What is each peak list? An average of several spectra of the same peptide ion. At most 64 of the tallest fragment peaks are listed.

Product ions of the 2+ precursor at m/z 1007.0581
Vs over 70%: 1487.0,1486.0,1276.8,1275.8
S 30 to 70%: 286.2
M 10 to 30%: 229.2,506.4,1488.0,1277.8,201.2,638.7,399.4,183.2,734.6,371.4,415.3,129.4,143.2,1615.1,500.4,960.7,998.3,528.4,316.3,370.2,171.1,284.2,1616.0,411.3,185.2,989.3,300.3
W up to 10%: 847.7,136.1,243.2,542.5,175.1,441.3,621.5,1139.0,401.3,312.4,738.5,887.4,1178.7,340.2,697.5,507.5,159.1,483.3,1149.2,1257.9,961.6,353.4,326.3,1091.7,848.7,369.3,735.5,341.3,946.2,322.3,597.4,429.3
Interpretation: DLGLEPIPSMLILDAIFR
Confidence in the match: very strong
Formula: C93H153N21O26S
Monoisotopic mass: 2012.1016 Da
Intensity explained: 60%
Backbone bonds with an ion: 14 of 17
Order not shown by the fragments: D1-L2, P6-I7, A15-I16
Peak labels:
175.1,y1
322.3,y2
506.4,y4
621.5,y5
734.6,y6
847.7,y7
960.7,y8
1091.7,y9
1178.7,y10
1275.8,y11
638.7,y11++
1486.0,y13
1615.1,y14
229.2,b2
286.2,b3
399.4,b4
528.4,b5
738.5,b7
1257.9,y11-H2O
201.2,a2
371.4,a4
500.4,a5
597.4,a6
998.3,precursor-H2O++
507.5,y4 13C
735.5,y6 13C
961.6,y8 13C
1487.0,y13 13C
1616.0,y14 13C

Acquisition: Material from Zea mays was analysed. Spectra were acquired by HCD fragmentation. Fragment tolerance: 0.5 m/z.